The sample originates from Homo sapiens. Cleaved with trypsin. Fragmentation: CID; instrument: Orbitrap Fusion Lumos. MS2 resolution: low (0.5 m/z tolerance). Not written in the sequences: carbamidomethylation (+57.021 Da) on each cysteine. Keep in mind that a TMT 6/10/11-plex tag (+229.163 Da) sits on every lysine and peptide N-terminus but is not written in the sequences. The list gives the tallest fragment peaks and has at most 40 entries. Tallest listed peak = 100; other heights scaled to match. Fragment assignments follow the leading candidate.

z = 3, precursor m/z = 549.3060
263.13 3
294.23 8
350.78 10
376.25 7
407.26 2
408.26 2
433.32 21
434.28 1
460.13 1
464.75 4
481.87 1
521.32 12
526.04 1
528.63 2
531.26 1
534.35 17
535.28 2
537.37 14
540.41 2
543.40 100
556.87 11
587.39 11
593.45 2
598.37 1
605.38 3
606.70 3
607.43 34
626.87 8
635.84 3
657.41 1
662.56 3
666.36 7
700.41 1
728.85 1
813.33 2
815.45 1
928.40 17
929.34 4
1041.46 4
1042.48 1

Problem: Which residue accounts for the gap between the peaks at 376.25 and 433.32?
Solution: Observed 57.07, residue mass 57.02, matched to glycine (G).

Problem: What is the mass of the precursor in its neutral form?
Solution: Mass (neutral) 1644.896 Da, computed as (m/z − 1.00728) × 3.

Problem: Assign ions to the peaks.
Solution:
y5-H2O++ 350.78
y1 376.25
y6-H2O++ 408.26
y2 433.32
y2 13C 434.28
b5++ 464.75
b6++ 521.32
y3 534.35
prec-H2O+++ 543.40
b7++ 556.87
y4-H2O 587.39
y4 605.38
b8++ 607.43
b9-H2O++ 626.87
b9++ 635.84
b3 666.36
b5 928.40
b5 13C 929.34
b6 1041.46
b6 13C 1042.48

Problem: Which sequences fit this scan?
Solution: YCIFDLATGK
Confidence: very strong

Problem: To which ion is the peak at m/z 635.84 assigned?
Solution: m/z 635.84: b9++, the first 9 residues (YCIFDLATG), charge 2+.

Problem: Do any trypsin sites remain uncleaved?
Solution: No missed sites.